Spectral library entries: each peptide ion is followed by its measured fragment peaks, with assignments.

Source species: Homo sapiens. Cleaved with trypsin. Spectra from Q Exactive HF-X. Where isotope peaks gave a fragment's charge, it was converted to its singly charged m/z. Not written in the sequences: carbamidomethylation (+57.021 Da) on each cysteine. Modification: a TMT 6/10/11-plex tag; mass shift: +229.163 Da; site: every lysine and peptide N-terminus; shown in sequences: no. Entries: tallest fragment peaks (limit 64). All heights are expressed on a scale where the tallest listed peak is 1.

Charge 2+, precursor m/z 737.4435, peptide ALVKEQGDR
101.071,"0.02" = Imm-Q
110.072,"0.02"
112.087,"0.02" = Imm-R-NH3
116.071,"0.01"
155.126,"0.02"
156.124,"0.02"
158.093,"0.02" = y1-NH3
158.131,"0.01"
158.136,"0.02"
173.150,"0.02"
175.120,"0.24" = y1
186.154,"0.01"
188.160,"0.01"
215.365,"0.01"
230.171,"0.20" = tag ion
273.213,"0.04" = a1
301.208,"0.06" = b1
304.162,"0.04"
345.198,"0.04"
347.168,"0.01" = y3
414.292,"0.05" = b2
417.221,"0.02"
473.257,"0.03"
475.227,"0.05" = y4
513.361,"0.03" = b3
558.347,"0.01"
586.342,"0.03"
632.302,"0.01"
715.385,"0.03"
728.440,"0.04" = prec-H2O++
729.362,"0.01"
760.361,"0.02"
843.444,"0.03"
870.621,"0.02" = b4
914.481,"0.02"
961.531,"0.02" = y6
999.663,"0.04" = b5
1002.489,"0.01"
1042.536,"0.01"
1060.600,"0.03" = y7
1127.721,"0.02" = b6
1130.548,"0.03"
1142.646,"0.02"
1144.651,"0.02"
1173.683,"0.04" = y8
1244.719,"0.03"
1256.725,"0.01"
1298.731,"0.01"
1299.772,"0.14" = b8
1300.758,"0.02"
1301.740,"0.06"
1315.753,"0.14"
1317.613,"0.07"
1317.760,"0.28"
1317.781,"0.05"
1319.624,"0.05"
1413.851,"0.09"
1431.865,"0.02"
1438.840,"0.01"
1456.859,"0.16"
1473.735,"0.20"
1473.884,"1.00" = prec
Match probability: 0.99

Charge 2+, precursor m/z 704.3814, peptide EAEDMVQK
101.071,"0.04" = Imm-Q
102.055,"0.05" = Imm-E
104.053,"0.02" = Imm-M
110.072,"0.13"
112.087,"0.02"
120.081,"0.02"
133.043,"0.02"
136.076,"0.07"
155.126,"0.03"
156.124,"0.03"
158.137,"0.02"
173.150,"0.07"
175.120,"0.13"
175.157,"0.04"
176.160,"0.05"
186.154,"0.04"
188.160,"0.06"
201.124,"0.02"
223.108,"0.03"
229.168,"0.02"
230.171,"0.98" = tag ion
242.114,"0.03"
248.182,"0.02"
251.104,"0.03"
313.245,"0.03"
316.115,"0.03" = int. AED
322.188,"0.04"
330.271,"0.02"
331.219,"0.12" = a1
359.214,"0.22" = b1
376.277,"0.31" = y1
390.201,"0.02"
402.256,"0.03" = a2
430.252,"0.08" = b2
447.315,"0.03"
473.330,"0.05"
487.309,"0.05" = y2-NH3
504.336,"0.25" = y2
531.297,"0.05" = a3
547.288,"0.02"
559.292,"0.11" = b3
574.378,"0.11"
575.283,"0.06"
602.336,"0.02"
603.405,"0.07" = y3
674.322,"0.43" = b4
688.421,"0.02"
734.446,"0.14" = y4
777.367,"0.02" = a5
805.363,"0.19" = b5
849.473,"0.05" = y5
876.435,"0.03" = a6
904.432,"0.13" = b6
978.518,"0.03" = y6
1032.489,"0.07" = b7
1049.555,"0.07" = y7
1104.597,"0.03"
1178.597,"0.05"
1232.615,"0.05"
1235.623,"0.03"
1249.631,"0.17"
1252.641,"0.31"
1389.749,"0.04"
1407.760,"1.00" = prec
Match probability: 0.99